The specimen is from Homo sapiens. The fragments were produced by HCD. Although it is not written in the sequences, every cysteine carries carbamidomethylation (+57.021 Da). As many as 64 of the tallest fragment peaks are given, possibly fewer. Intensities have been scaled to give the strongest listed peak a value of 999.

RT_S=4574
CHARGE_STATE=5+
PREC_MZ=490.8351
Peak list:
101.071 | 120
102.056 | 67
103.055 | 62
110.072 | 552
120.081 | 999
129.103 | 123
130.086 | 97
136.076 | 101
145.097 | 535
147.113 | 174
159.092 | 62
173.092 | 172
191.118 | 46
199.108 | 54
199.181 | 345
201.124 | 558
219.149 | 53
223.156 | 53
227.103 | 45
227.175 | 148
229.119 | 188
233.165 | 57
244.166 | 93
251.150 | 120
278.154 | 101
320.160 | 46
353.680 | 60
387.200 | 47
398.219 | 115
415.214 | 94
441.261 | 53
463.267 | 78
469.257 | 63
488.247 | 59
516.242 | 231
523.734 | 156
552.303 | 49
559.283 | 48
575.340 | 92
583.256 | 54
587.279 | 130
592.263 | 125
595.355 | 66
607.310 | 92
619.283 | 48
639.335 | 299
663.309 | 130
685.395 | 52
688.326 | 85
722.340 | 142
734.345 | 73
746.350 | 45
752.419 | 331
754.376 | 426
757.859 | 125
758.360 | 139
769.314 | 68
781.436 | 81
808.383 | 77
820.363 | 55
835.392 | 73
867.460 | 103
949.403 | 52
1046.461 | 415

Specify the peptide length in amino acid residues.
Length: 20 residues.

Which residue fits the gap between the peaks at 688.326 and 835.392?
The spacing of 147.066 matches phenylalanine (F), whose residue mass is 147.068.

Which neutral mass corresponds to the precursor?
Mass (neutral) 2449.139 Da, computed as (m/z − 1.00728) × 5.

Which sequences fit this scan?
- TATREEFTAFLHPEEFEHMK (prob. 99%)

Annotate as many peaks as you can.
102.056,E immonium
110.072,H immonium
120.081,F immonium
129.103,y1-H2O
130.086,y1-NH3
145.097,a2
147.113,y1
173.092,b2
199.108,int. PE-CO
223.156,int. LH-CO
227.103,int. PE
251.150,int. LH
278.154,y2
320.160,int. FTA
387.200,int. TRE
398.219,int. FLH
415.214,y3
469.257,int. AFLH
516.242,int. TREE
523.734,y8++
559.283,b5
583.256,y9-H2O++
587.279,b15+++
592.263,y9++
688.326,b6
722.340,y11++
757.859,y12++
758.360,y12++ M+1
769.314,int. PEEFEH
808.383,y13++
820.363,y6
835.392,b7
949.403,y7
1046.461,y8

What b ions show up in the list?
b2, b5, b6, b7 and b15.

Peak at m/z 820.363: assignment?
The peak at m/z 820.363 is the ion y6, which here means the last 6 residues (EFEHMK), charge 1+.